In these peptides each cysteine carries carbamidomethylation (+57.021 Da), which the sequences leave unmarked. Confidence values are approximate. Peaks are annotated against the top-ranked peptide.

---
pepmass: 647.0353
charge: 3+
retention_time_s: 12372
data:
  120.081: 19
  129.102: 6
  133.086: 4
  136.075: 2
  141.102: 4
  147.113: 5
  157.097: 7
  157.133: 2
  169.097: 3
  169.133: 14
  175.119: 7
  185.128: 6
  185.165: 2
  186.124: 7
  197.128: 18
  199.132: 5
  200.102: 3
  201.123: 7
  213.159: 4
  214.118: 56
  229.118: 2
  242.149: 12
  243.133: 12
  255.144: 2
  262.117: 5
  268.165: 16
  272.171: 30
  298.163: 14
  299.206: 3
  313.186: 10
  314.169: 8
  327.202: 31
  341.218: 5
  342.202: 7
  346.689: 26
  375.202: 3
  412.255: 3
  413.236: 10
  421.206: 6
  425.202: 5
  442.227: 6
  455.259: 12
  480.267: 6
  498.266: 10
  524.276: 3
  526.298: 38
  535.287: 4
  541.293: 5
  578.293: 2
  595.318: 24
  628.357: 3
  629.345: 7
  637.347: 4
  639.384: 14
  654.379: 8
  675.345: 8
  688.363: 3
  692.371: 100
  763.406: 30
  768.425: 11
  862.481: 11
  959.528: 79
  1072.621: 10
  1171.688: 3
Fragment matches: 141.102 -> int. AP-CO, 157.133 -> int. AL-CO, 169.097 -> int. AP, 169.133 -> int. PV-CO, 175.119 -> y1, 185.128 -> int. AL, 185.165 -> int. VL-CO, 186.124 -> a2, 197.128 -> int. PV, 200.102 -> int. QA, 201.123 -> int. EV-CO, 213.159 -> int. VL, 214.118 -> b2, 229.118 -> int. EV, 242.149 -> int. LQ, 243.133 -> int. LE, 255.144 -> y2-NH3, 268.165 -> int. PVA, 272.171 -> y2, 298.163 -> y5 2+, 299.206 -> a3, 313.186 -> int. LQA, 314.169 -> int. ALE, 327.202 -> b3, 341.218 -> int. VLQ, 342.202 -> int. LEV, 346.689 -> y6 2+, 412.255 -> int. VLQA, 413.236 -> int. ALEV, 421.206 -> int. PPPE, 442.227 -> int. QALE, 455.259 -> b4, 480.267 -> y9 2+, 498.266 -> y4, 526.298 -> b5, 578.293 -> y5-NH3, 595.318 -> y5, 639.384 -> b6, 675.345 -> y6-NH3, 692.371 -> y6, 763.406 -> y7, 768.425 -> b7, 862.481 -> y8, 959.528 -> y9, 1072.621 -> y10, 1171.688 -> y11
Top hit: [Carbamyl]-AVLQALEVLPVAPPPEPR (prob. 99%)
Intensity explained: 88% | Bonds covered: 15 of 17 | Source protein: ATPase family AAA domain-containing protein 2 (ATAD2, Q6PL18) | Organism: Homo sapiens | Measured neutral mass: 1938.084 Da

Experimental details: Source organism: Homo sapiens. Sample details: run type: fraction series; strain: HEK293; material: cells; dose: 250 µg peptide; fraction: 01. Proteolysis: trypsin. How were the ions fragmented? By HCD.